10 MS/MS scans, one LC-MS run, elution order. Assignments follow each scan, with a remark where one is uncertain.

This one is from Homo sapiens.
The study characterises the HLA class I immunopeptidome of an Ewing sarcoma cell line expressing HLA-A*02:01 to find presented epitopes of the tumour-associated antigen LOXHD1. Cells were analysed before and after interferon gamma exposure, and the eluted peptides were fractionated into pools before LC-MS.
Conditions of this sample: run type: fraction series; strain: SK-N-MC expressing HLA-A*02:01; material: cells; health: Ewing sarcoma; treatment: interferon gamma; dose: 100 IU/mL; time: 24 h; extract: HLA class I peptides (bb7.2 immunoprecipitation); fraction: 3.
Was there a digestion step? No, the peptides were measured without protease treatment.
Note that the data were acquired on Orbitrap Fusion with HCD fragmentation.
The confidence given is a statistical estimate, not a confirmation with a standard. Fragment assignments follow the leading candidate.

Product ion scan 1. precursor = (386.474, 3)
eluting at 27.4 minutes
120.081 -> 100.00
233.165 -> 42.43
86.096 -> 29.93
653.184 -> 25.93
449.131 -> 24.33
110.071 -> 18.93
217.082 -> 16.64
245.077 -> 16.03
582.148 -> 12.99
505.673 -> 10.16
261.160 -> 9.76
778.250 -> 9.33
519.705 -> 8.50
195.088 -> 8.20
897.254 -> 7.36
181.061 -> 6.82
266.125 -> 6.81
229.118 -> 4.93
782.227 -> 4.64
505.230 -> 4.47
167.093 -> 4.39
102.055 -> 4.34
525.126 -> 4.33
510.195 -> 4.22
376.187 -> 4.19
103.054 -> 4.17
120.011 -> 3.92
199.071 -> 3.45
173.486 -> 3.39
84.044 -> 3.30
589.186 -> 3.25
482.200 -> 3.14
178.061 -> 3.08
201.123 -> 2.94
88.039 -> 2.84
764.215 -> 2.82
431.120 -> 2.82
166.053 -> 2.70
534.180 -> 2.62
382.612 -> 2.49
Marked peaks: no assignments
Rank 1: no peptide assigned

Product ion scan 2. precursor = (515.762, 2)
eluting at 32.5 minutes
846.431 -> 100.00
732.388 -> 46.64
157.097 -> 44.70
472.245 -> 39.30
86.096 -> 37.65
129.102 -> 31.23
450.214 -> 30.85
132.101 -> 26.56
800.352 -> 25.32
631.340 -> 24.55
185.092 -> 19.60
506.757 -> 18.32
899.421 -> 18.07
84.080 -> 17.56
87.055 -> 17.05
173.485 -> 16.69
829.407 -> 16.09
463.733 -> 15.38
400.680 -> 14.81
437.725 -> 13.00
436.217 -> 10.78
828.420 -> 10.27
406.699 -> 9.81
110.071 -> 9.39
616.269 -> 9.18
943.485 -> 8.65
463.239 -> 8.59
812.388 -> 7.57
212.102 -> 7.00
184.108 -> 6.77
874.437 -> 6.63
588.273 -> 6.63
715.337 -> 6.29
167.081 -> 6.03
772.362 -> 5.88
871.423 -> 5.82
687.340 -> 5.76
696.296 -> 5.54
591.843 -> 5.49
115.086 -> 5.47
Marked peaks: 132.10 -> y1; 631.34 -> y5; 732.39 -> y6; 846.43 -> y7; 943.49 -> y8; 472.25 -> y8^2+; 185.09 -> b2; 800.35 -> b7; 400.68 -> b7^2+; 899.42 -> b8; 450.21 -> b8^2+; 828.42 -> y7-18; 829.41 -> y7-17; 463.24 -> y8-18^2+; 463.73 -> y8-17^2+; 167.08 -> b2-18; 157.10 -> a2; 772.36 -> a7; 871.42 -> a8; 506.76 -> precursor-18^2+; 184.11 -> PN-28 internal; 212.10 -> PN internal; 86.10 -> imm. L/I; 87.06 -> imm. N
Rank 1: SPNTDREVL
Estimated probability: 95%
Molecular formula: C42H71N13O17
Monoisotopic mass: 1029.5091 Da
Taxon: Homo sapiens

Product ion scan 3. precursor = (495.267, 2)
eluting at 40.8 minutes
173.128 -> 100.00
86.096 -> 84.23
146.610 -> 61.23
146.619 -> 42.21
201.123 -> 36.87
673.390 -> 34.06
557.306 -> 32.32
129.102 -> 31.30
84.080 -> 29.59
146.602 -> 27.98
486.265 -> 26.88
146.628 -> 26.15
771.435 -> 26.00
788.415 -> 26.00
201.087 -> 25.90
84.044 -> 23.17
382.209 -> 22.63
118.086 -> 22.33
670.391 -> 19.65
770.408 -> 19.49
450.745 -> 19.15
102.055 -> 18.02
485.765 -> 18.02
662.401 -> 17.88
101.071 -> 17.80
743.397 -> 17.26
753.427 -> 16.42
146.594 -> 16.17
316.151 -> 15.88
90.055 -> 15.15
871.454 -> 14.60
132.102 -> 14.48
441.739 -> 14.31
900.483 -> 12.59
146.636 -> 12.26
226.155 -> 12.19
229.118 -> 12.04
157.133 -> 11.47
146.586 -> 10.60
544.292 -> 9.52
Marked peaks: 90.06 -> y1; 557.31 -> b5; 670.39 -> b6; 771.44 -> b7; 900.48 -> b8; 450.75 -> b8^2+; 201.09 -> y2-18; 753.43 -> b7-18; 441.74 -> b8-18^2+; 157.13 -> a2; 486.27 -> precursor-18^2+; 84.04 -> imm. E-18; 86.10 -> imm. L/I; 102.06 -> imm. E
Rank 1: ALRTDLTEA
Estimated probability: 80%

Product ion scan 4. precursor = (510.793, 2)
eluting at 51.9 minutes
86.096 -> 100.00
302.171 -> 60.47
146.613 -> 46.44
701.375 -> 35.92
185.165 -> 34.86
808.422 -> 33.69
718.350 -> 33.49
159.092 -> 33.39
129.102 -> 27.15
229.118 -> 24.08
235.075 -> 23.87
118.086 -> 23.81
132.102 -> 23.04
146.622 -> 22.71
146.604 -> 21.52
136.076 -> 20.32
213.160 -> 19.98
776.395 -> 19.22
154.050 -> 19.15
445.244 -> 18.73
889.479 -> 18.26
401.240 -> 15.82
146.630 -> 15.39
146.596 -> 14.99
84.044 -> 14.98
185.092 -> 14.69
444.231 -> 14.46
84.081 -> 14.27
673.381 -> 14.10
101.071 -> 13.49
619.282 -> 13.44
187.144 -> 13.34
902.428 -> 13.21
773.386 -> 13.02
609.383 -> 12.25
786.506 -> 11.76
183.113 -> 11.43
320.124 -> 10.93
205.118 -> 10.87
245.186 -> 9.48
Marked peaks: 132.10 -> y1; 245.19 -> y2; 786.51 -> y7; 235.08 -> b2; 776.40 -> b7; 889.48 -> b8; 445.24 -> b8^2+; 84.08 -> imm. K-17; 86.10 -> imm. L/I
Rank 1: SM(ox)VNSKILL
Estimated probability: 55%

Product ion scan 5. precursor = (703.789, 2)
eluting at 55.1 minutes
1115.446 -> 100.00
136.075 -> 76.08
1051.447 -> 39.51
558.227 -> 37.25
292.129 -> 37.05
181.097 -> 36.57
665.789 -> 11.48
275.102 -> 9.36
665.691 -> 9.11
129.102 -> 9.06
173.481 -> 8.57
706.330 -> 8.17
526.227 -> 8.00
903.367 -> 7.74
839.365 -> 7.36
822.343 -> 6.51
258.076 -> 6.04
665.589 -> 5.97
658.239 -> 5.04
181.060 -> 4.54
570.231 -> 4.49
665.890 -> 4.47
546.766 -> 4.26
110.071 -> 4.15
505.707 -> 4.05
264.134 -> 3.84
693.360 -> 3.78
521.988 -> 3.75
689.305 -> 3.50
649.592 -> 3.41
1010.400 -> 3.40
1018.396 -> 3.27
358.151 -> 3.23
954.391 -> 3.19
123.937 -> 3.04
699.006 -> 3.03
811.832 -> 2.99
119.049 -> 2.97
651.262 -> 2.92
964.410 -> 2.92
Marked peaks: no assignments
Rank 1: none found

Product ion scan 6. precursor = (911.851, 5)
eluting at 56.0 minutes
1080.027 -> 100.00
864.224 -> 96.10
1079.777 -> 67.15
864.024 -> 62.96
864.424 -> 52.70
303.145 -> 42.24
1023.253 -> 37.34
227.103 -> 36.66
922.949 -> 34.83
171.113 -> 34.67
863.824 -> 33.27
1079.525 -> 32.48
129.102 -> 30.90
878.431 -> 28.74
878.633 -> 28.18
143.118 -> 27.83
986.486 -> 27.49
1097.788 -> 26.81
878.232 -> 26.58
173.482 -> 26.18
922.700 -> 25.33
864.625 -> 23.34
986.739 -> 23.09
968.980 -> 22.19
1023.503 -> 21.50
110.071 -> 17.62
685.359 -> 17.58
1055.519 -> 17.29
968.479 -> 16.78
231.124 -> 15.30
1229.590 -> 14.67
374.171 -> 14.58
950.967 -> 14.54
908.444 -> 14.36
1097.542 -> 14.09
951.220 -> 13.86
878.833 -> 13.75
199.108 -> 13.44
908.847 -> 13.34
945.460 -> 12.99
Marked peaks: no assignments
Rank 1: no peptide assigned

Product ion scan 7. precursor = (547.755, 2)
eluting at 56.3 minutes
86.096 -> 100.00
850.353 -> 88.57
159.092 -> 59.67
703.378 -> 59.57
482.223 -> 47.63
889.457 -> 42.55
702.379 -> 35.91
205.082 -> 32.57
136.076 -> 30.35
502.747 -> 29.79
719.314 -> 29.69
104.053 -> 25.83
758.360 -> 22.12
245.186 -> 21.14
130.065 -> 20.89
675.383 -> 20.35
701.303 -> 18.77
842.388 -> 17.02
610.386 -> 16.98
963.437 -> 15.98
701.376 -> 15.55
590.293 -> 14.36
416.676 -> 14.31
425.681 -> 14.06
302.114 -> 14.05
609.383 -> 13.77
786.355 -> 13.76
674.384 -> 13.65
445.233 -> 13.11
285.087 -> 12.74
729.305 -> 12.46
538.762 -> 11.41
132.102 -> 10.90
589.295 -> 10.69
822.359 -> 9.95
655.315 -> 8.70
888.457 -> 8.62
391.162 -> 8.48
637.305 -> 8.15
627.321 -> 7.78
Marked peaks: no assignments
Rank 1: unknown

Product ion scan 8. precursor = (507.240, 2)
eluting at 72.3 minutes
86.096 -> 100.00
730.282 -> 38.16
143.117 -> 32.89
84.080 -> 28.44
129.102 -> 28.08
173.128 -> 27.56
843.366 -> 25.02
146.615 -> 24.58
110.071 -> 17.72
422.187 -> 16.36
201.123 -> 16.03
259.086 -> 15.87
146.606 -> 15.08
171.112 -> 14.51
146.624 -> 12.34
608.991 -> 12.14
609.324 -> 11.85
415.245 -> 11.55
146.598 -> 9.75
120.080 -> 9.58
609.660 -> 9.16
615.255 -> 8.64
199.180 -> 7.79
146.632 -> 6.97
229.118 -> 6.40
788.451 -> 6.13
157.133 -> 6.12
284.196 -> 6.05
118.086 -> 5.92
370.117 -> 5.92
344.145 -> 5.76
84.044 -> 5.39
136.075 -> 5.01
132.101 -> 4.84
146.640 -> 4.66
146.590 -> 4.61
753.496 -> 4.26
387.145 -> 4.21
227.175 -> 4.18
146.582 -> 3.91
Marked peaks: 259.09 -> y2; 387.15 -> y3; 615.26 -> y5; 730.28 -> y6; 843.37 -> y7; 422.19 -> y7^2+; 171.11 -> b2; 284.20 -> b3; 370.12 -> y3-17; 609.32 -> b6-18; 143.12 -> a2; 199.18 -> LI-28 internal; 201.12 -> ID-28 internal; 227.18 -> LI internal; 229.12 -> ID internal; 344.15 -> IDD internal; 84.04 -> imm. Q-17; 86.10 -> imm. L/I; 110.07 -> imm. H
Rank 1: GLIDDLQHC
Estimated probability: 95%
Molecular formula: C42H68N12O15S
Monoisotopic mass: 1012.4648 Da
Taxon: Homo sapiens

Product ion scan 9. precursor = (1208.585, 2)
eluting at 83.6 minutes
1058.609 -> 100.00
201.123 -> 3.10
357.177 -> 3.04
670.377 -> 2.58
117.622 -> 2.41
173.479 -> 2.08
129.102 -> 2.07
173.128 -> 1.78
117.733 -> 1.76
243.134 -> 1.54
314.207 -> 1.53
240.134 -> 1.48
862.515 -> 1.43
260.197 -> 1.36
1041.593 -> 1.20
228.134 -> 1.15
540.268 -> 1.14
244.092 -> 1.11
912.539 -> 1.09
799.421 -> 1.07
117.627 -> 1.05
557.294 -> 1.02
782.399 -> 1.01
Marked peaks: no assignments
Rank 1: no confident match

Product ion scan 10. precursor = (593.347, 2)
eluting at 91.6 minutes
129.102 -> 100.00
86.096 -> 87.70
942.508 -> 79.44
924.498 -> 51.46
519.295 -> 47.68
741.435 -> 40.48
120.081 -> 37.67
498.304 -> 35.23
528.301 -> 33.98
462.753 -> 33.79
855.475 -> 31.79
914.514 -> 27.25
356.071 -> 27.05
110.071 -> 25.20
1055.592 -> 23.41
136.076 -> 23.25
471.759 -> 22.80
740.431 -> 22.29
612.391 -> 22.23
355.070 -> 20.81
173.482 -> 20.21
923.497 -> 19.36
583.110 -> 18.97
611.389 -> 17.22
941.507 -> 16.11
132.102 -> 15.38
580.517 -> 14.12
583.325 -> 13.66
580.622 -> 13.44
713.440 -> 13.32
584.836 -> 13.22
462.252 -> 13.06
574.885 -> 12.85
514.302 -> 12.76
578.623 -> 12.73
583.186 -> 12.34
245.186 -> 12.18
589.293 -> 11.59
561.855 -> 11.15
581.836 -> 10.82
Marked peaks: no assignments
Rank 1: no peptide assigned